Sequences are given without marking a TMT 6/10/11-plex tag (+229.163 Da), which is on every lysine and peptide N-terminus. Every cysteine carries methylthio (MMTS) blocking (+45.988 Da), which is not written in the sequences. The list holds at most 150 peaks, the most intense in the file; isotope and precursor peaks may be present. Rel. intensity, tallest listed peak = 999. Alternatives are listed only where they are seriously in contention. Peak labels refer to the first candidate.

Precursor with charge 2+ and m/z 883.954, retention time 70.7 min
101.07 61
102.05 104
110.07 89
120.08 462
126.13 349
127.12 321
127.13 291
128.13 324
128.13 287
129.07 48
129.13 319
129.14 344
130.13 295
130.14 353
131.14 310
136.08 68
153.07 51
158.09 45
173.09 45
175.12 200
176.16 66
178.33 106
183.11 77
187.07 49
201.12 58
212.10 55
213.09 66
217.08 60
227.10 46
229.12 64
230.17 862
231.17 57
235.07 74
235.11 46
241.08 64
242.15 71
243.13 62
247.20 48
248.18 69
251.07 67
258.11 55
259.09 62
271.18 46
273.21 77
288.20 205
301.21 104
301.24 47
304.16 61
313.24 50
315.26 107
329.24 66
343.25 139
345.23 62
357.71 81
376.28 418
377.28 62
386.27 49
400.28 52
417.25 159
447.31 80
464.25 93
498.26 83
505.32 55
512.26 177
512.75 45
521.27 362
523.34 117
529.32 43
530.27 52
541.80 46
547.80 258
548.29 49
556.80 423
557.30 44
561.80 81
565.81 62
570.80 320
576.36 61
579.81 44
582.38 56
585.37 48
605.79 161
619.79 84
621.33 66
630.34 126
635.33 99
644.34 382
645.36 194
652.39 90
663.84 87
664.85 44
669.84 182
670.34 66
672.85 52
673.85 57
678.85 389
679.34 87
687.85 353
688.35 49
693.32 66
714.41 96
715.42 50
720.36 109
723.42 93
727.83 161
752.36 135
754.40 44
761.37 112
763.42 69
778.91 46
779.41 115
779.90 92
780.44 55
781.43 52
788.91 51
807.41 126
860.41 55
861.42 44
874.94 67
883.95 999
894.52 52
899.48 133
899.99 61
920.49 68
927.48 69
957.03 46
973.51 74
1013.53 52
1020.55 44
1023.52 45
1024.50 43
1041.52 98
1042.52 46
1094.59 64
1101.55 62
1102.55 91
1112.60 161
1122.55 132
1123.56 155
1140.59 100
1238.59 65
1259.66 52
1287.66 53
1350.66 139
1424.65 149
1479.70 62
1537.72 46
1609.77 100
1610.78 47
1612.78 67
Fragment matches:
ion	m/z
y1	175.12
y2	288.20
y3	417.25
y5	645.36
y9	1123.56
y10	1238.59
y12	1424.65
b1	343.25
b2	400.28
b3	529.32
b4	644.34
b5	807.41
b6	920.49
b8	1122.55
b10	1350.66
b11	1479.70
y1-NH3	158.09
y2-NH3	271.18
a1	315.26
a5	779.41
p-H2O(2+)	874.94
p(2+)	883.95
immonium E	102.05
immonium Y	136.08
cleaved tag	230.17
reporter ion	126.13
reporter ion	127.12
reporter ion	127.13
reporter ion	128.13
reporter ion	128.13
reporter ion	129.13
reporter ion	129.14
reporter ion	130.13
reporter ion	130.14
reporter ion	131.14
cleaved tag 13C	231.17
ID: IGEDYISDLDQ(deam)LR [confident, 99%]
PTMs: deamidation on Q11
Molecular formula: C74[13C]4H124N17[15N]O28
Share of listed intensity explained: 43%
Bond coverage: 10 of 12
From protein: Glycogen phosphorylase, muscle form (Pygm, Q9WUB3)
Protein positions: 508-520
Species: Mus musculus
Observed mass: 1765.893 Da
Order taken from the database: S7-D8, L9-D10

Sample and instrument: Species sampled: Mus musculus. Recorded for this sample: strain: C57BL/6J; material: quadriceps muscle; extract: TiO2 phosphopeptide enrichment (acetyl-lysine flow-through); sex: female; mixed groups: young, aged, aged + Corylin, pooled reference. Protease used: trypsin. The instrument in this experiment was Orbitrap Fusion Lumos.